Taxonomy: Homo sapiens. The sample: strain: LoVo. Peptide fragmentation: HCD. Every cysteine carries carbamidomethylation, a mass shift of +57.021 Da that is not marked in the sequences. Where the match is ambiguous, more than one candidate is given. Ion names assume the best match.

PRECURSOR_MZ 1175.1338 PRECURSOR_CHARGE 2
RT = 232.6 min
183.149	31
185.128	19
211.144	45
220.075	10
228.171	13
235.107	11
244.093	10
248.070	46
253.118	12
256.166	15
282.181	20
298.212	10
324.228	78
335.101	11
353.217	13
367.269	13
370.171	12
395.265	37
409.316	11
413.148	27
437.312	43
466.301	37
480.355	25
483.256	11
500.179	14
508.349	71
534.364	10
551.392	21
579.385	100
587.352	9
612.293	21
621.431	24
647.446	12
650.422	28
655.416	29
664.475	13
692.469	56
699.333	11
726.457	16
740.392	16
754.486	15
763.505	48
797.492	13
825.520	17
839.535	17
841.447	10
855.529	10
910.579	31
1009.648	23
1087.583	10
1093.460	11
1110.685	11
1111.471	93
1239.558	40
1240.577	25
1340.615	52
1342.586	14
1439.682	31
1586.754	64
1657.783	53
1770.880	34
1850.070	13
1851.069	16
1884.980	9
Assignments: 253.118 (y2 +SF), 413.148 (y3 +C), 500.179 (y4 +S), 1111.471 (y10), 1239.558 (y11 +K), 1340.615 (y12 +T), 1439.682 (y13 +V), 1586.754 (y14 +F), 1657.783 (y15 +A), 1770.880 (y16 +L), 185.128 (b2 +AL), 256.166 (b3 +A), 353.217 (b4 +P), 466.301 (b5 +L), 579.385 (b6 +L), 692.469 (b7 +L), 763.505 (b8 +A), 910.579 (b9 +F), 1009.648 (b10 +V), 1110.685 (b11 +T), 1850.070 (b18), 235.107 (y2-18), 1093.460 (y10-18), 228.171 (a3), 551.392 (a6), 664.475 (a7), 183.149 (int PL-28), 211.144 (int PL), 220.075 (int SC-28), 248.070 (int SC), 282.181 (int LAP), 298.212 (int LLA), 324.228 (int PLL), 335.101 (int SCS), 370.171 (int PNSA), 395.265 (int LAPL), 437.312 (int PLLL), 483.256 (int PNSAL), 508.349 (int PLLLA), 655.416 (int PLLLAF), 1851.069 (b18 isotope)
Sequence: ALAPLLLAFVTKPNSALESCSF
Conf.: secure, 99%
Not ruled out: -
Mods: only the fixed ones
Calculated monoisotopic mass: 2348.2450 Da
Explained intensity: 79%
Bond coverage: 14 of 21
Protein: Ran GTPase-activating protein 1 (RANGAP1, P46060)
Position in protein: 554-575
Observed mass: 2348.253 Da
Stretches of unproven order: A1-L2, P13-E18, S21-F22